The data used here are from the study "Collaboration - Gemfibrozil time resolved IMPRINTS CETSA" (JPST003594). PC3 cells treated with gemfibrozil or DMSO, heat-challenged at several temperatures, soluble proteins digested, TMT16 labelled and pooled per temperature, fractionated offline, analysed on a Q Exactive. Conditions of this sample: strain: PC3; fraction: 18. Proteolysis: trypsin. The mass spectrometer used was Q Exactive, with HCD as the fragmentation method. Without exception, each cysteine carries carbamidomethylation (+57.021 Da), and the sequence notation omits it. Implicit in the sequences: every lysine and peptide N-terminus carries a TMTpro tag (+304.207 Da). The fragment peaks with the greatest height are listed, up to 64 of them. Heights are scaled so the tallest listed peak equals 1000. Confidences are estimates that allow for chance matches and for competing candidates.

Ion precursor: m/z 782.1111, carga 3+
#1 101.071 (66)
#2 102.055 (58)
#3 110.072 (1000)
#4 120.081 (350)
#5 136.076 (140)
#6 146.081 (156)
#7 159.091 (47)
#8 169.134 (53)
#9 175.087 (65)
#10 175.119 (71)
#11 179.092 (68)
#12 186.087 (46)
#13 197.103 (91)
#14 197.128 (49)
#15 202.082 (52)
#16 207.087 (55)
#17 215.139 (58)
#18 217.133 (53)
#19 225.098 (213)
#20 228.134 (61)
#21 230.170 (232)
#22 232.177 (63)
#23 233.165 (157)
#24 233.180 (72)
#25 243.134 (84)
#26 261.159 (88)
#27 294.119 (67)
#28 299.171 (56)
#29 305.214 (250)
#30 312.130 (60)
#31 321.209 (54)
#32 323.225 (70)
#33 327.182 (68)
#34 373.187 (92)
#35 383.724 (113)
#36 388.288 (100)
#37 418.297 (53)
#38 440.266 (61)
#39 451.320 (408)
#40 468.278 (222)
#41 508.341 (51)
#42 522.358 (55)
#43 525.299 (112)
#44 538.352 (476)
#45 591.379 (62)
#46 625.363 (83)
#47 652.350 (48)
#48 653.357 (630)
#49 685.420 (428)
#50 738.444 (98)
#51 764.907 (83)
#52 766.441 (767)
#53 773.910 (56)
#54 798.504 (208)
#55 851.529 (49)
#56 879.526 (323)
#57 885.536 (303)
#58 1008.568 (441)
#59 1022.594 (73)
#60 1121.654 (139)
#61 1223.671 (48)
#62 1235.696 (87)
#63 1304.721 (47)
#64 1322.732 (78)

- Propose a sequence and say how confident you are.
  YGQLIEINSHSLFSK (99%)

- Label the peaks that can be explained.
    101.071 imm Q
  102.055 imm E
  110.072 imm H
  120.081 imm F
  136.076 imm Y
  186.087 int. GQ
  197.103 int. SH-28
  202.082 int. NS
  207.087 int. SH-18
  215.139 int. IE-28
  225.098 int. SH
  228.134 int. IN
  233.165 int. LF-28
  243.134 int. IE
  261.159 int. LF
  294.119 int. SHS-18
  299.171 int. GQL
  305.214 whole tag
  312.130 int. SHS
  451.320 y1
  468.278 b1
  525.299 b2
  538.352 y2
  625.363 a3
  653.357 b3
  685.420 y3
  738.444 a4
  764.907 b11-18^2
  766.441 b4
  773.910 b11^2
  798.504 y4
  851.529 a5
  879.526 b5
  885.536 y5
  1008.568 b6
  1022.594 y6
  1121.654 b7
  1223.671 y8
  1235.696 b8
  1304.721 b9-18
  1322.732 b9